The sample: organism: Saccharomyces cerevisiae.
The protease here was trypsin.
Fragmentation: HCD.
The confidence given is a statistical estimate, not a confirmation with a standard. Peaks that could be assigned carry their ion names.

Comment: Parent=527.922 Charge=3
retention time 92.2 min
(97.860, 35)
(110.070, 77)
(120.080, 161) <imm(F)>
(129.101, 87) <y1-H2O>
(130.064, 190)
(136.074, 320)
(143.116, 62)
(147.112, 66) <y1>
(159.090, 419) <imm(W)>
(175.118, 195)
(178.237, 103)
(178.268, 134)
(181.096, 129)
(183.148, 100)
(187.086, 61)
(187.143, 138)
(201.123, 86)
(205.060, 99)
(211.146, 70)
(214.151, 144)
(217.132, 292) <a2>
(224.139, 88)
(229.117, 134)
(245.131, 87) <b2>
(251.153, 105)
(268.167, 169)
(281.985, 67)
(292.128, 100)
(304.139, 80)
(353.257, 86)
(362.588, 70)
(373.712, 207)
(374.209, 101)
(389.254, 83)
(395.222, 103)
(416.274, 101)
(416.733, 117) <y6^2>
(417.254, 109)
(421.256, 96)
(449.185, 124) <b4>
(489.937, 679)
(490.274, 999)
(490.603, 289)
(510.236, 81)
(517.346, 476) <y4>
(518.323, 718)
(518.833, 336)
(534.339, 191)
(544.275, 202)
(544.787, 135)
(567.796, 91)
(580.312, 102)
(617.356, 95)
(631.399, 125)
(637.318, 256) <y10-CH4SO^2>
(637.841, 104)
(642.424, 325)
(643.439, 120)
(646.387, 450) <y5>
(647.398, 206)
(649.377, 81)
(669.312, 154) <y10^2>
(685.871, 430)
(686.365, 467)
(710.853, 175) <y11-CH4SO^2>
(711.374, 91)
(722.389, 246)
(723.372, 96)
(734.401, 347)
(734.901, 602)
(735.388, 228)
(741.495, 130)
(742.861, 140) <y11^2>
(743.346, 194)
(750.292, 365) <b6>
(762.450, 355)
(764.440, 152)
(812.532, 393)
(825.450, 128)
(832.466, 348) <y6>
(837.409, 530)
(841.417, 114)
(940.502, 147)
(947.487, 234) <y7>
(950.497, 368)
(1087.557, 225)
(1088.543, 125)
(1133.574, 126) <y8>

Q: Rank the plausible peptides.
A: PFGM(+15.99)WDWETLRK
Estimated probability: 0.99

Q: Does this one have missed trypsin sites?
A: No cut occurred after R11, so the count is 1.